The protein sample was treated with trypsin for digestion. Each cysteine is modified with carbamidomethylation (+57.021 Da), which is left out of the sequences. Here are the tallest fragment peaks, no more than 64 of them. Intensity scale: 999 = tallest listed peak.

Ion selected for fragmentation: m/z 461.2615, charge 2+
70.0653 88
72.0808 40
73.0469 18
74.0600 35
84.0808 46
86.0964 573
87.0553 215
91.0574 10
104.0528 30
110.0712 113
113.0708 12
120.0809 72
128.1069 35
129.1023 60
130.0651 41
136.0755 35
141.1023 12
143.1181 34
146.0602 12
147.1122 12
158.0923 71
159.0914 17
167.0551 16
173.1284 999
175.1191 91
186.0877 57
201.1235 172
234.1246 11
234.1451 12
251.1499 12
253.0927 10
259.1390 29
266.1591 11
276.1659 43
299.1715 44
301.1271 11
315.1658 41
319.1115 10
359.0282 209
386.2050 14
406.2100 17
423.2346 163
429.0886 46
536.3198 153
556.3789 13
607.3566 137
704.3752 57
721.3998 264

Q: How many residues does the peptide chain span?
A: A total of 8 residues.

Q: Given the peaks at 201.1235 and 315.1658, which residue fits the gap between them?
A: For a gap of 114.0423, the match is asparagine (N), with residue mass 114.0429.

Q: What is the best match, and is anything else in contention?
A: SLNALFTR (99%)

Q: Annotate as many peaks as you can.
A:
74.06,imm. T
86.10,imm. L/I
87.06,imm. N
120.08,imm. F
158.09,y1-17
173.13,a2
175.12,y1
186.09,internal NA
201.12,b2
259.14,y2-17
276.17,y2
299.17,internal LNA
315.17,b3
386.21,b4
406.21,y3-17
423.23,y3
536.32,y4
607.36,y5
704.38,y6-17
721.40,y6

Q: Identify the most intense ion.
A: The ion observed at m/z 173.1284 is a2. It represents the first 2 residues (SL), charge 1+, minus CO.

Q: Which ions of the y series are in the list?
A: y1, y2, y3, y4, y5 and y6.

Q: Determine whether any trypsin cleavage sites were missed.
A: It has none.